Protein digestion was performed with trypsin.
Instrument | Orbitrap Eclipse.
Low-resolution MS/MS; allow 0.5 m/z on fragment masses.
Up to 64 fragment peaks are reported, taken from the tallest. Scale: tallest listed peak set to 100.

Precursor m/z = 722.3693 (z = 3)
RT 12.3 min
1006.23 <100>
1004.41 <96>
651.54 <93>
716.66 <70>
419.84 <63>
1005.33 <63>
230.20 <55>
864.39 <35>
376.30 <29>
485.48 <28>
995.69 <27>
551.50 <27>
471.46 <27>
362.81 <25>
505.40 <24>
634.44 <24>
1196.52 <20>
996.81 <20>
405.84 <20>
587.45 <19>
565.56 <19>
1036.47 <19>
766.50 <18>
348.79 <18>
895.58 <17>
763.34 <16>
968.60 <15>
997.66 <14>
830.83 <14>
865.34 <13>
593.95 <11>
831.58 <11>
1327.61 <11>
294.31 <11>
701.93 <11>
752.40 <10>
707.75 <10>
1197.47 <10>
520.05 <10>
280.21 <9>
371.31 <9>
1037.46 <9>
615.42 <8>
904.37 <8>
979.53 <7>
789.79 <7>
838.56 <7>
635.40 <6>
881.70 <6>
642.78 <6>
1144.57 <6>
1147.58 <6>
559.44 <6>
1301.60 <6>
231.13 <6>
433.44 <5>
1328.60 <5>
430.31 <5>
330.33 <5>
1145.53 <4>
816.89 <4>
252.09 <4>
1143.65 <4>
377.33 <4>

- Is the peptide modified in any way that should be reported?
  Yes, the following: a TMT 6/10/11-plex tag on the N-terminus, a TMT 6/10/11-plex tag on K1, carbamidomethylation on C5 and a TMT 6/10/11-plex tag on K12.

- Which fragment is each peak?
  b1 2+ at 294.31, b2 2+ at 362.81, y1 at 376.30, y1 isotope at 377.33, b3 2+ at 419.84, b4 2+ at 485.48, y2 at 505.40, a1 at 559.44, b5 2+ at 565.56, b1 at 587.45, b6 2+ at 593.95, y3 at 634.44, y3 isotope at 635.40, b7 2+ at 651.54, b8 2+ at 701.93, p-H2O 3+ at 716.66, y4 at 763.34, b9 2+ at 766.50, y11 2+ at 789.79, b10 2+ at 830.83, b3 at 838.56, y5 at 864.39, y5 isotope at 865.34, b11 2+ at 895.58, y6 at 979.53, y7 at 1036.47, y7 isotope at 1037.46, y8 at 1196.52, y8 isotope at 1197.47, b7 at 1301.60, y9 at 1327.61, y9 isotope at 1328.60

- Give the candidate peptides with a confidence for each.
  {"[TMT6plex]-K[TMT6plex]HNMC[Carbamidomethyl]GDTEEEK[TMT6plex]": "almost certain"}

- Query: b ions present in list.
  b1, b2, b3, b4, b5, b6, b7, b8, b9, b10 and b11.

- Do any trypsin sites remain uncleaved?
  Missed cleavage count: 1; located after K1.

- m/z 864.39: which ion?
  m/z 864.39 is labelled y5, which refers to the last 5 residues (TEEEK), charge 1+.

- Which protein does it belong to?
  Glutathione S-transferase Mu 5 (Gstm5, P48774), residues 86 to 97.